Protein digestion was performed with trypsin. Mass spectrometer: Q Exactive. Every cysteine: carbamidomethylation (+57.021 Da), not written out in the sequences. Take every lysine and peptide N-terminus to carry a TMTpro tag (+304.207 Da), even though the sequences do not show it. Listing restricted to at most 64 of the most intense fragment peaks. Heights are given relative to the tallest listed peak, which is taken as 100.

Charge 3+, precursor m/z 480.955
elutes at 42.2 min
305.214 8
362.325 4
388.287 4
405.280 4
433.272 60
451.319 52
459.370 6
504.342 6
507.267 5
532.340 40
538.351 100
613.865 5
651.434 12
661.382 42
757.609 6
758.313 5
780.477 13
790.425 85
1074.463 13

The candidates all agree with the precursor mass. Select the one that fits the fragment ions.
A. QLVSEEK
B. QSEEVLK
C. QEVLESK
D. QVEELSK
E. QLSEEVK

D, QVEELSK. b and y ion matches: 2 for A, 2 for B, 5 for C, 8 for D and 2 for E.

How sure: 0.99
Labelled peaks:
305.21: cleaved tag
405.28: a1
433.27: b1
451.32: y1
504.34: a2
532.34: b2
538.35: y2
651.43: y3
661.38: b3
780.48: y4
790.43: b4